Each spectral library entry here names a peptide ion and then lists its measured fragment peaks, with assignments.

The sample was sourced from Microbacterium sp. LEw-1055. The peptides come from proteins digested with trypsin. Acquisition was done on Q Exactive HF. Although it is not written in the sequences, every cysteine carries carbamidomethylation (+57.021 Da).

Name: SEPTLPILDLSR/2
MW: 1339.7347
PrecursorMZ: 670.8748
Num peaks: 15
101.072 6
171.113 18 PT-28 internal
175.119 25 y1
181.097 64 PT-18 internal
183.150 9 LP-28 internal
189.086 11 a2
199.107 25 PT internal
211.144 6 LP internal
217.081 7 b2
294.180 19
375.236 7 y3
603.336 7 y5
813.482 100 y7
926.558 7 y8
1124.673 6 y10
Confidence: confident